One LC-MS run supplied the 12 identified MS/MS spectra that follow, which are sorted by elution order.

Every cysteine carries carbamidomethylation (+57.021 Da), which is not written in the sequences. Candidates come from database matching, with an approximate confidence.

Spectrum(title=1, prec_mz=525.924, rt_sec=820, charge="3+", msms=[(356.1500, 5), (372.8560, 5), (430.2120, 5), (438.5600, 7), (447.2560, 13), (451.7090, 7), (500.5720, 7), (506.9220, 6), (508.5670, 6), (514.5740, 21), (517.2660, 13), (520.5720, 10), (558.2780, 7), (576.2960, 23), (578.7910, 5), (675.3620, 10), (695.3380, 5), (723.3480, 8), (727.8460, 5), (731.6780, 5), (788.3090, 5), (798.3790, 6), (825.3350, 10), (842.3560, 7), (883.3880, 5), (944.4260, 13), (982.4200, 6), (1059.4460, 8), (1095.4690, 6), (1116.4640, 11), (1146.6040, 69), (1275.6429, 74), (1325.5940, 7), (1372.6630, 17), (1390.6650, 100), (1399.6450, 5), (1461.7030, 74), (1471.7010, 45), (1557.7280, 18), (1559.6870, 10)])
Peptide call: NADEIRDSVEDGKK
Confidence: 99%
PTMs: none
Ions assigned:
  1390.6650 y12
  1461.7030 y13
  1275.6429 y11
  1146.6040 y10
  576.2960 y5
  1372.6630 y12-H2O
  447.2560 y4
  517.2660 y9++
  675.3620 y6
  558.2780 y5-H2O
  883.3880 b8-H2O
  430.2120 y8-H2O++

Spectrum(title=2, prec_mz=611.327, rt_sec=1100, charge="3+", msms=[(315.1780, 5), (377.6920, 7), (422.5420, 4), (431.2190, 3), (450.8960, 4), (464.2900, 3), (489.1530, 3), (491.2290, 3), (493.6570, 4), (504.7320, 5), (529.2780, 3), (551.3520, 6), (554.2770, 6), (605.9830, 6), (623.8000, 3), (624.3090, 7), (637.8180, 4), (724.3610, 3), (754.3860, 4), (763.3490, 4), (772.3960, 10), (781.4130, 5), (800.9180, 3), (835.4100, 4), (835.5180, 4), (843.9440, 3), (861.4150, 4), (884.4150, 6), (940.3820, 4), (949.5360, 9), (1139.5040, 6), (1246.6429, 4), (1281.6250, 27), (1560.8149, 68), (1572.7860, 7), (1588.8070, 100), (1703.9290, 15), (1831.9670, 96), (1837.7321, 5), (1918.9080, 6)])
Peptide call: TGRPVENENQRPPLPK
Confidence: 90%
PTMs: none
Ions assigned:
  1588.8070 b14
  1831.9670 parent
  1560.8149 a14
  1281.6250 b11
  377.6920 b7++
  551.3520 y5
  315.1780 b3
  754.3860 b7
  835.5180 y7

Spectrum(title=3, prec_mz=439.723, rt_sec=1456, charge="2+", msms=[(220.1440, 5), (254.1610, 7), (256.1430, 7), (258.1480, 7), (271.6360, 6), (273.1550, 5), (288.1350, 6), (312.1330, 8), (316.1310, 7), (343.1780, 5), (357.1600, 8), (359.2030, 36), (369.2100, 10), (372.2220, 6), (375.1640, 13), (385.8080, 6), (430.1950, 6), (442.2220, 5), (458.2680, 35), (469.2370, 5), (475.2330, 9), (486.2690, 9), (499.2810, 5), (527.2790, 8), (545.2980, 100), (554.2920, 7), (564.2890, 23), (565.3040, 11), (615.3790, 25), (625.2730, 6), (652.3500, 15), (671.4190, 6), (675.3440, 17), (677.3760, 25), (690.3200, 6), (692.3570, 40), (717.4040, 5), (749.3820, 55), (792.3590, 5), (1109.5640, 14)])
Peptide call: EGFSVSPR
Confidence: 95%
PTMs: none
Ions assigned:
  545.2980 y5
  749.3820 y7
  692.3570 y6
  359.2030 y3
  458.2680 y4
  675.3440 y6-NH3
  527.2790 y5-H2O
  316.1310 b3-H2O
  254.1610 y2-H2O
  273.1550 y5++

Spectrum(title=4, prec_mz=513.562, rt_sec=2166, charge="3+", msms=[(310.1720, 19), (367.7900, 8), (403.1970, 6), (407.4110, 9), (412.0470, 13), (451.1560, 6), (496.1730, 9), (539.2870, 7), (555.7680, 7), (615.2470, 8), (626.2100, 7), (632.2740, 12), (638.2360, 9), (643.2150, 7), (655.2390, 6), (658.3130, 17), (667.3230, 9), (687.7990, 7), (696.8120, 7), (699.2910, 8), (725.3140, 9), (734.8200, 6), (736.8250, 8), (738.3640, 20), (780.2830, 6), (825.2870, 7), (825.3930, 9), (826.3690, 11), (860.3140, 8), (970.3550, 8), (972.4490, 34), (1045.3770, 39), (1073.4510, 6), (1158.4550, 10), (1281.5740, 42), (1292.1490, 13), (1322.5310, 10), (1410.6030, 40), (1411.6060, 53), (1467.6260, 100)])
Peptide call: AGEGDHFSAEDIYK
Confidence: 99%
PTMs: none
Ions assigned:
  1467.6260 y13
  1411.6060 y12 13C
  1281.5740 y11
  1410.6030 y12
  972.4490 y8
  738.3640 y6
  310.1720 y2
  632.2740 y11-H2O++
  667.3230 y5
  725.3140 y13-H2O++
  825.3930 y7
  615.2470 b12++
  696.8120 y12-H2O++

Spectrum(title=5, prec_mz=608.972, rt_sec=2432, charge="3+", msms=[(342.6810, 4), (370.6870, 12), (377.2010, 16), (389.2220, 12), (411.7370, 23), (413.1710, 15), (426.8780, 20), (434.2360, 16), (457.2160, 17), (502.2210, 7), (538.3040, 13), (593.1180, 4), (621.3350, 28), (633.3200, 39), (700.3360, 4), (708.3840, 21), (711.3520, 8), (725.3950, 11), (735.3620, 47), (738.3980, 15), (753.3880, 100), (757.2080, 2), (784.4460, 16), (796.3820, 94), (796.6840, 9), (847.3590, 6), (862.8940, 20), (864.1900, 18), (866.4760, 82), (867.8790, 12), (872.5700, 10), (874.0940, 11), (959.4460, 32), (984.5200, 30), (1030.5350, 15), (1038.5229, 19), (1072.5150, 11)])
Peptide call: LLHSSTNIYYINSGDK
Confidence: 90%
PTMs: none
Ions assigned:
  753.3880 b7
  796.3820 y7
  866.4760 b8
  633.3200 y6
  959.4460 y8
  621.3350 b6-H2O
  377.2010 b7++
  538.3040 b5
  725.3950 a7
  1072.5150 y9
  502.2210 y5-H2O

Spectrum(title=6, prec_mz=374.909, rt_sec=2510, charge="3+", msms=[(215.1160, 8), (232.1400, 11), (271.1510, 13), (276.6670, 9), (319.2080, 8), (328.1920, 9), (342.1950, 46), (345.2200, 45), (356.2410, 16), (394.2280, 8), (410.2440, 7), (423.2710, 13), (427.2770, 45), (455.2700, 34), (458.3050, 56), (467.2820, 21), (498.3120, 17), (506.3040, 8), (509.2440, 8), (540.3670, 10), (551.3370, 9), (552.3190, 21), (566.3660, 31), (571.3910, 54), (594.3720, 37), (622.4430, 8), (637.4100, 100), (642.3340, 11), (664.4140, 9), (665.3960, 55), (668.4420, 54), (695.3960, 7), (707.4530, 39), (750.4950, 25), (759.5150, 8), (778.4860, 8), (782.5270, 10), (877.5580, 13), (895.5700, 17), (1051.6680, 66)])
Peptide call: AGGRIPLIIGR
Confidence: 99%
PTMs: none
Ions assigned:
  637.4100 a7
  1051.6680 y10
  458.3050 y4
  665.3960 b7
  571.3910 y5
  668.4420 y6
  342.1950 b4
  345.2200 y3
  427.2770 a5
  455.2700 b5
  750.4950 a8
  552.3190 b6
  271.1510 internal GGR
  232.1400 y2
  328.1920 y3-NH3
  276.6670 b6++
  778.4860 b8
  215.1160 y2-NH3

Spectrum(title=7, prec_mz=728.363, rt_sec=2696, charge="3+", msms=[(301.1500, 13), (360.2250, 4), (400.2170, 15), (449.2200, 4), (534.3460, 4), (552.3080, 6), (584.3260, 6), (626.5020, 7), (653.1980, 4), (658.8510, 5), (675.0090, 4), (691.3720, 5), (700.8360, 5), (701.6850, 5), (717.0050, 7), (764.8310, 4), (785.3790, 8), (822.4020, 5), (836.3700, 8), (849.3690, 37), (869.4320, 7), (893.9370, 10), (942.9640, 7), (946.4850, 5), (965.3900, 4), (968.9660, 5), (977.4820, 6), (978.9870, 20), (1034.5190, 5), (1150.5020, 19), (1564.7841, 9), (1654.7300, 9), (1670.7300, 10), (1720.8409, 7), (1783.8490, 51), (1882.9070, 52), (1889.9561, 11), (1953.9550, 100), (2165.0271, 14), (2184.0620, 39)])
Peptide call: TQAVIAAQHLSVDPARTEM[+15.9949]E
Confidence: 90%
PTMs: oxidation on M19
Ions assigned:
  1953.9550 y18
  1882.9070 y17
  1783.8490 y16
  849.3690 y7
  1150.5020 y10
  400.2170 b4
  301.1500 b3
  1889.9561 y18-CH4SO
  785.3790 y7-CH4SO
  584.3260 b6
  977.4820 y18++
  968.9660 y18-NH3++
  658.8510 b13-H2O++

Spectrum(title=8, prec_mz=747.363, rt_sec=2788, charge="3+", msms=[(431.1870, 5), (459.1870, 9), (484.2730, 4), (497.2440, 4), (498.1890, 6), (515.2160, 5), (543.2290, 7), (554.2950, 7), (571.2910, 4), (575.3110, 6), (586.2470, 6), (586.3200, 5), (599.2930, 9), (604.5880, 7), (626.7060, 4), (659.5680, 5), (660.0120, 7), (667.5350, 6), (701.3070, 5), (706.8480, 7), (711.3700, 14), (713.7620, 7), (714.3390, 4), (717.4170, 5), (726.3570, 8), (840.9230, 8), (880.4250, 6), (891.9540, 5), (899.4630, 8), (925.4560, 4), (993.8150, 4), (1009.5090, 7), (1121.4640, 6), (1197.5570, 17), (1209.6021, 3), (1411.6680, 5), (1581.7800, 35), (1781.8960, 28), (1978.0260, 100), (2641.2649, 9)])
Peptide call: DM[+15.9949]PVTVAVDVNGESVHTTGPAK
Confidence: 90%
PTMs: oxidation on M2
Ions assigned:
  1978.0260 y20
  1581.7800 y16
  1781.8960 y18
  1197.5570 b12-NH3
  711.3700 y7
  459.1870 b4
  599.2930 y12++
  840.9230 y17++
  660.0120 y20+++
  1411.6680 y14

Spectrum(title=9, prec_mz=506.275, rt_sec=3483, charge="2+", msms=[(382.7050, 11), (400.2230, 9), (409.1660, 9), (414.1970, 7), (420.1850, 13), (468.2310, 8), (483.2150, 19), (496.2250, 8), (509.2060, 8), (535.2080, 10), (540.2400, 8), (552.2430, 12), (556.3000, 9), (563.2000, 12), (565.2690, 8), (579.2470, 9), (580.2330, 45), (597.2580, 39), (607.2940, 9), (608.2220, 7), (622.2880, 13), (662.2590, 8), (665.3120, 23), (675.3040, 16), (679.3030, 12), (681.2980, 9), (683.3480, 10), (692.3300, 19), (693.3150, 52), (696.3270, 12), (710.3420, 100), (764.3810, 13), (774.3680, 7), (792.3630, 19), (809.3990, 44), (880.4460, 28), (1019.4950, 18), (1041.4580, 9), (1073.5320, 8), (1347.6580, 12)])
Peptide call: GPQAENIVAL
Confidence: 90%
PTMs: none
Ions assigned:
  710.3420 b7
  693.3150 b7-NH3
  580.2330 b6-NH3
  597.2580 b6
  880.4460 b9
  483.2150 b5
  692.3300 b7-H2O
  579.2470 b6-H2O
  540.2400 internal PQAEN

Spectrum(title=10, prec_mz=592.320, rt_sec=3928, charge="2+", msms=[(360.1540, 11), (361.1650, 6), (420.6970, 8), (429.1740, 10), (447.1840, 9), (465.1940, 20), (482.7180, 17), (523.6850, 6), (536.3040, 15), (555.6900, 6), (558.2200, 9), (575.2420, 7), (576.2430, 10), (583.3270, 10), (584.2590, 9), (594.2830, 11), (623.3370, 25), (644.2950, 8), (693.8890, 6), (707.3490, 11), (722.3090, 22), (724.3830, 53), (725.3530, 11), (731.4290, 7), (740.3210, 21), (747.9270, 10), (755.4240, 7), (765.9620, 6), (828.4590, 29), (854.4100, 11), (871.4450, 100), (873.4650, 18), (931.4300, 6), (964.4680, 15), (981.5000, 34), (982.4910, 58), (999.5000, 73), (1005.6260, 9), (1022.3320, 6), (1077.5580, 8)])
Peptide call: ALQFTSEFLK
Confidence: 99%
PTMs: none
Ions assigned:
  871.4450 y7
  999.5000 y8
  982.4910 y8-NH3
  724.3830 y6
  981.5000 y8-H2O
  623.3370 y5
  465.1940 internal FTSE
  536.3040 y4
  707.3490 y6-NH3
  854.4100 y7-NH3

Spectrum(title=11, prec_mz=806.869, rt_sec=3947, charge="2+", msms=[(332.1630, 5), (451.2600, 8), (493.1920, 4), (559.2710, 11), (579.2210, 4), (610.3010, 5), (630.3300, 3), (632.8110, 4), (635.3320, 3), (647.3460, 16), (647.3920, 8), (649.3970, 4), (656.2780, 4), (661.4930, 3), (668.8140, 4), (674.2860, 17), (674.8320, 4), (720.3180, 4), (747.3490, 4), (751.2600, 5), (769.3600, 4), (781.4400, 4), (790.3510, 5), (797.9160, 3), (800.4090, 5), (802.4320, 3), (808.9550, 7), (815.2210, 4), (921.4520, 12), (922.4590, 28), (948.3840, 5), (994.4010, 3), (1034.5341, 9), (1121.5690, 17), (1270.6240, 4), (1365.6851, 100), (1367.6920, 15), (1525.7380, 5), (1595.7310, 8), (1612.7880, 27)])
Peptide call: SCPFSLNCPVYIR
Confidence: 90%
PTMs: only the fixed ones | Protein: Putative keratin-associated protein (A0A8K1W198) | Location: 426-438
Ions assigned:
  1365.6851 y11
  1121.5690 y9
  674.2860 b6-H2O
  921.4520 y7
  1034.5341 y8
  647.3920 y5
  451.2600 y3
  1525.7380 y12
  579.2210 b5
  674.8320 y11-NH3++

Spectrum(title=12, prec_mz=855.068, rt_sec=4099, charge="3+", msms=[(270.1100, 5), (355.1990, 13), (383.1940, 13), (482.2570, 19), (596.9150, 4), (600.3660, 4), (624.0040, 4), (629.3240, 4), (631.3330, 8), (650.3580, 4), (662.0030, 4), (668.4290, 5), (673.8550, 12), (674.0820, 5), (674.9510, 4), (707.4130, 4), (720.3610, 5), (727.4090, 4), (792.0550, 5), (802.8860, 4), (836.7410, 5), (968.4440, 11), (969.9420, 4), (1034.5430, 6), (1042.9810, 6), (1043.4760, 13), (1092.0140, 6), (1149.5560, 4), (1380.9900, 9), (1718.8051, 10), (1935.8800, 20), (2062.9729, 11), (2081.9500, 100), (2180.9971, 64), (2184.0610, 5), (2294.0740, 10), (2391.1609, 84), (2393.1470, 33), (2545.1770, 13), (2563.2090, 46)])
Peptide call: GDPIVFDTDEQPRFGCTPEALAK
Confidence: 90%
PTMs: only the fixed ones
Ions assigned:
  2081.9500 y18
  2391.1609 y21
  2180.9971 y19
  2563.2090 parent
  1935.8800 b17
  482.2570 b5
  383.1940 b4
  355.1990 a4
  673.8550 y12++
  968.4440 b17++
  1718.8051 y15
  2294.0740 y20
  270.1100 b3
  629.3240 b6

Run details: Digestion enzyme: trypsin. Instrument used: timsTOF Pro.